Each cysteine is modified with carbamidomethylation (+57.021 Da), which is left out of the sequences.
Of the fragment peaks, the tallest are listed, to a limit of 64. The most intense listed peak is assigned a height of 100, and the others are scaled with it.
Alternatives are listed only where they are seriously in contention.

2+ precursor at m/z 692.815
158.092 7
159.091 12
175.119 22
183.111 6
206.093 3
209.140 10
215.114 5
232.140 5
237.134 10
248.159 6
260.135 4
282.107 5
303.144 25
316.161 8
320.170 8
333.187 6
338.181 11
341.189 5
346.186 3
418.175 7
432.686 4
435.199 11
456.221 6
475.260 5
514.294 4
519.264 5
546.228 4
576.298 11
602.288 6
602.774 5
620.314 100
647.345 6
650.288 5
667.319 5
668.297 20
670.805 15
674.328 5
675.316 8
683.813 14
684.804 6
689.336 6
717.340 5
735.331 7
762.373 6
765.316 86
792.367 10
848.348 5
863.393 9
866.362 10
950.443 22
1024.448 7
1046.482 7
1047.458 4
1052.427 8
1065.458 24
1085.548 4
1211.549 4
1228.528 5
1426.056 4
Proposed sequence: YRDSAGN[+0.9840]TWTGR [confident, 99%]
PTMs: deamidation on N7
Formula: C58H85N19O21
Explained intensity: 69%
Backbone bonds with an ion: 10 of 11
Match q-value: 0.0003
Taxon: Cupriavidus metallidurans
Residues the ladder does not order: Y1-R2
Annotation: 175.119 = y1, 232.140 = y2, 333.187 = y3, 519.264 = y4, 620.314 = y5, 735.331 = y6, 792.367 = y7, 863.393 = y8, 950.443 = y9, 1065.458 = y10, 320.170 = b2, 435.199 = b3, 650.288 = b6, 765.316 = b7, 866.362 = b8, 1052.427 = b9, 158.092 = y1-NH3, 215.114 = y2-NH3, 316.161 = y3-NH3, 717.340 = y6-H2O, 1047.458 = y10-H2O, 602.774 = y11-NH3^2+, 303.144 = b2-NH3, 418.175 = b3-NH3, 848.348 = b8-H2O, 1024.448 = a9, 683.813 = precursor-H2O^2+, 159.091 = imm. W

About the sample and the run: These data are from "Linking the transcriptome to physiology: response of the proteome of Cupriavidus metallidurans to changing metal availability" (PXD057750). The biological source of the sample is Cupriavidus metallidurans CH34. The protease here was trypsin. For these measurements the instrument was Orbitrap Exploris 480 and fragmentation was done by HCD.